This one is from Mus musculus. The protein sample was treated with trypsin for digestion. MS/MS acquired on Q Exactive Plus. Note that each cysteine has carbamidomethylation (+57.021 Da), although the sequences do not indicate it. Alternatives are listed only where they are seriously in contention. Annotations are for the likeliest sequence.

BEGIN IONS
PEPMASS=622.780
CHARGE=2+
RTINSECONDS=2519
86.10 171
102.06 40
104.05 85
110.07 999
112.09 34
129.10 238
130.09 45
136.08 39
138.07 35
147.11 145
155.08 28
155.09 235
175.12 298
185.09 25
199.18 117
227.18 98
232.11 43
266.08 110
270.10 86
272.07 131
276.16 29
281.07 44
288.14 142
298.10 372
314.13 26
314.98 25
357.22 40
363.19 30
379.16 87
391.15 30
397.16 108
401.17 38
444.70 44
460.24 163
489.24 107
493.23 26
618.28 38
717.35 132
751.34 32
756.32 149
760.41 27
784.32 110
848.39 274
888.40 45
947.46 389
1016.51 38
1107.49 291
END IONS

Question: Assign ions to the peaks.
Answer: y1 (175.12), y5 (489.24), y6 (618.28), y7 (717.35), y8 (848.39), y9 (947.46), y10 (1107.49), b2 (298.10), b3 (397.16), b3-H2O (379.16), a2 (270.10), internal-CVM (391.15), imm. E (102.06), imm. M (104.05), imm. H (110.07), imm. R-NH3 (112.09)

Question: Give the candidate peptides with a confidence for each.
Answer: HCVMVEAAGDR, probability 0.99